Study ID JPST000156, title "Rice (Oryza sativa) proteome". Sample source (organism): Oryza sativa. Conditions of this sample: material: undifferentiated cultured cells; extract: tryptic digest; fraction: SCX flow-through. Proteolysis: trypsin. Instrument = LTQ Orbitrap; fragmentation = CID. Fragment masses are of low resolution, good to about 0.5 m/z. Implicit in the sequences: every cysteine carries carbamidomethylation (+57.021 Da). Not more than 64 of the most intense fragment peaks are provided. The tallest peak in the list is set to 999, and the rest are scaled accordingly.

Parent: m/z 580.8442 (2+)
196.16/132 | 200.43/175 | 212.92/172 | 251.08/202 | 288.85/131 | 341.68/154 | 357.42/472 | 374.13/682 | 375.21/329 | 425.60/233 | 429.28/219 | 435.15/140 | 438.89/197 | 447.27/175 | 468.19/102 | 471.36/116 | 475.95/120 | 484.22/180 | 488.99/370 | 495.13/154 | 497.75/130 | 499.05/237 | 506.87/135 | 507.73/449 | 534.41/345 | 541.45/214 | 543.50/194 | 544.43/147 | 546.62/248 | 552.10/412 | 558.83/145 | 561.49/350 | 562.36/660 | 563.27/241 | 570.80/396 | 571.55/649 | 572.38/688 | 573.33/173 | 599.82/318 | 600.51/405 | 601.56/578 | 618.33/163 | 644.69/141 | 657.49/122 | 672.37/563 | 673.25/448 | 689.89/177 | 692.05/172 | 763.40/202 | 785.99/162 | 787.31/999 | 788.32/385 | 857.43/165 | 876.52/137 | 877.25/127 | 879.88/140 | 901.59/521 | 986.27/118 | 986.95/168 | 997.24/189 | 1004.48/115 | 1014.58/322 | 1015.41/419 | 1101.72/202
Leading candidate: RFALLADNLK, probability 99%
PTMs: none; Elemental formula: C53H89N15O14; Theoretical neutral mass: 1159.6713 Da; Intensity explained: 31%; Bond coverage: 6 of 9; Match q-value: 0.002; From protein: Peroxiredoxin-2C (PRXIIC, Q9FR35); Measured neutral mass: 1159.674 Da
Fragment matches: y3 +NLK 374.13 | y4 +D 488.99 | y8 857.43 | y8++ 429.28 | y9 +F 1004.48 | b6 672.37 | b7 +D 787.31 | b8 +N 901.59 | b9 +L 1014.58 | b9++ 507.73 | b4-NH3 or y4-H2O 471.36 | p-H2O++ 571.55 | b7 isotope 788.32